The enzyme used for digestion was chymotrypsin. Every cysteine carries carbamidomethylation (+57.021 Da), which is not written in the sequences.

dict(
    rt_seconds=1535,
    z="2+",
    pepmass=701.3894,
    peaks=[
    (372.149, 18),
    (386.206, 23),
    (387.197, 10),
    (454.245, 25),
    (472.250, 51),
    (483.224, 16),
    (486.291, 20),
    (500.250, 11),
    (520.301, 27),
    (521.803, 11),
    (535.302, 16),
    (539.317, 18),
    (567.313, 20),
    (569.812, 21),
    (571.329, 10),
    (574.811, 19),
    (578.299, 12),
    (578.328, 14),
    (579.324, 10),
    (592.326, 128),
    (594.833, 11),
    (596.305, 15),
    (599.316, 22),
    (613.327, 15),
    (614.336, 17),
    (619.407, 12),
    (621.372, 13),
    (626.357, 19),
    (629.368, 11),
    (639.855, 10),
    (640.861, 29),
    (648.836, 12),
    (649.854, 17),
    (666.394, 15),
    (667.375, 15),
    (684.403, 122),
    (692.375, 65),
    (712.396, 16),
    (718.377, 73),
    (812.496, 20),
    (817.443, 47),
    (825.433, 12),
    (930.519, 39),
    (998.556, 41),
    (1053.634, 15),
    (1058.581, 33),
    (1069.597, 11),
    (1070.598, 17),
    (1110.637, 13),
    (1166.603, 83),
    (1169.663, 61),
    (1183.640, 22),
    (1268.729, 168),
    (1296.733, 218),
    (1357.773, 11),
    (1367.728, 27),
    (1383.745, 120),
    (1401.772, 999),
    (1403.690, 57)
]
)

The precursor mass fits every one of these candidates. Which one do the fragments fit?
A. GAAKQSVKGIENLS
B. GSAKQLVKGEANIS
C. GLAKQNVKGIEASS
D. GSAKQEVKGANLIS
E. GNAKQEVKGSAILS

Choice B (GSAKQLVKGEANIS). Tally of matched b and y ions: 5 for A, 14 for B, 1 for C, 7 for D and 3 for E.

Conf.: confident, 99%
Peak labels: 372.15 -> int. GEAN | 386.21 -> y(4)-H2O | 454.25 -> b(5)-H2O | 472.25 -> b(5) | 535.30 -> b(11)++ | 592.33 -> b(12)++ | 629.37 -> y(12)++ | 639.86 -> b(13)-H2O++ | 666.39 -> b(7)-H2O | 667.38 -> b(7)-NH3 | 684.40 -> b(7) | 692.38 -> prec-H2O++ | 718.38 -> y(7) | 812.50 -> b(8) | 817.44 -> y(8) | 930.52 -> y(9) | 998.56 -> b(10) | 1058.58 -> y(10) | 1069.60 -> b(11) | 1166.60 -> b(12)-NH3 | 1169.66 -> y(11)-NH3 | 1183.64 -> b(12) | 1268.73 -> a(13) | 1296.73 -> b(13) | 1401.77 -> prec